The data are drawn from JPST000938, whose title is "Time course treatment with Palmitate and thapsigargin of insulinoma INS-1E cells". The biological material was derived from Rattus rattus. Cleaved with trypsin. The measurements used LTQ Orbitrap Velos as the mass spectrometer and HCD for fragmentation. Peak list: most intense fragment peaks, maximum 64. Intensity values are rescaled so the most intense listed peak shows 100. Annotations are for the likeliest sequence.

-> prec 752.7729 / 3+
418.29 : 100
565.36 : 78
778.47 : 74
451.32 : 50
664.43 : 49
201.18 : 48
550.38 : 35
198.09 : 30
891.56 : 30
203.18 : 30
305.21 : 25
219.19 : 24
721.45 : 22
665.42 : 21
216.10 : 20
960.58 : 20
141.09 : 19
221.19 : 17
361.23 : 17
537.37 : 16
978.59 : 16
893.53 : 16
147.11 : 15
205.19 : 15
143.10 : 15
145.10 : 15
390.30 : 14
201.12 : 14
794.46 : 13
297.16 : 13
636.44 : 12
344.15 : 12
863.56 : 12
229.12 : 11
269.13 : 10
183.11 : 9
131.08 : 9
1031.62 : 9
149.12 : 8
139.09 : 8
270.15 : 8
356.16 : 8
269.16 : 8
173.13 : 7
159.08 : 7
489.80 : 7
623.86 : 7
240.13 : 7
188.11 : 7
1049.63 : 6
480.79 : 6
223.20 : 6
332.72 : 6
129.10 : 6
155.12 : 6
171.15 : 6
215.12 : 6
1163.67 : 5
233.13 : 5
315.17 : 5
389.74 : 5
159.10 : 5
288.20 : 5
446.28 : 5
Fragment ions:
mz,ion
131.08,SA-CO internal
159.08,SA internal
173.13,LS-CO internal
183.11,LS-H2O internal
198.09,NT-H2O internal
201.12,LS internal
216.10,NT internal
229.12,VE internal
297.16,NTV-H2O internal
305.21,tag ion
315.17,NTV internal
344.15,VED internal
390.30,a1
418.29,b1
451.32,y1
537.37,a2
550.38,y2
565.36,b2
636.44,a3
664.43,b3
721.45,b4
778.47,b5
794.46,y4
863.56,a6
891.56,b6
893.53,y5
960.58,b7-H2O
978.59,b7
1031.62,b8-H2O
1049.63,b8
1163.67,b9
Peptide call: (+304.21)-IFVGGLSANTVVEDVK(+304.21)
Estimated probability: 99%
Molecular formula: C88[13C]14H170N24[15N]2O30
Mass error: -0.8 ppm
Bond coverage: 13 of 15
Observed mass: 2255.297 Da